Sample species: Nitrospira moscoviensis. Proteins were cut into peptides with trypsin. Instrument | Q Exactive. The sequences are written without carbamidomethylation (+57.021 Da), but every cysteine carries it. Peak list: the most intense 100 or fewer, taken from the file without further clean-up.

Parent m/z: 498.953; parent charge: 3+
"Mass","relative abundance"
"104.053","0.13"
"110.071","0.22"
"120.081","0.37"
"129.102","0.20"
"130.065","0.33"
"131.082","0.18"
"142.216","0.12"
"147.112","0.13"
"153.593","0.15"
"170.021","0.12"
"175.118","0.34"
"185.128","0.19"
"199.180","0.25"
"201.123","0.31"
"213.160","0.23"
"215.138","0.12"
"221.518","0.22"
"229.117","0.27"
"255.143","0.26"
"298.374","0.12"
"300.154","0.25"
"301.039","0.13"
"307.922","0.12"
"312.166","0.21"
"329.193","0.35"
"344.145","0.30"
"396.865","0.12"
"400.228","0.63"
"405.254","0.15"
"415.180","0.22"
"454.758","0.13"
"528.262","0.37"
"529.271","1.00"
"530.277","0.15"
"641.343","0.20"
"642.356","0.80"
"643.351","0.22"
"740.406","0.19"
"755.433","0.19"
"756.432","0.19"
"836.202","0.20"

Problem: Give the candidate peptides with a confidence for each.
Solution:
#1 LDDLAIVLIEAGPR, 99%

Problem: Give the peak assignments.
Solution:
- 529.271: y5
- 642.356: y6
- 400.228: y4
- 528.262: b5
- 329.193: y3
- 175.118: y1
- 201.123: a2
- 344.145: b3
- 229.117: b2
- 255.143: y2-NH3
- 300.154: int. DLA
- 213.160: int. IV
- 415.180: int. DDLA
- 312.166: y3-NH3
- 641.343: b6
- 755.433: y7
- 185.128: int. LA
- 740.406: b7
- 756.432: y7 isotope
- 530.277: y5 isotope

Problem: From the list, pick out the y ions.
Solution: y1, y3, y4, y5, y6 and y7.

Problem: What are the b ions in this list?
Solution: b2, b3, b5, b6 and b7.

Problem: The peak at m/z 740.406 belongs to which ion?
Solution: Identity of m/z 740.406: b7 - the first 7 residues (LDDLAIV), charge 1+.

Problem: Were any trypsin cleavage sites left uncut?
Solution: There are none.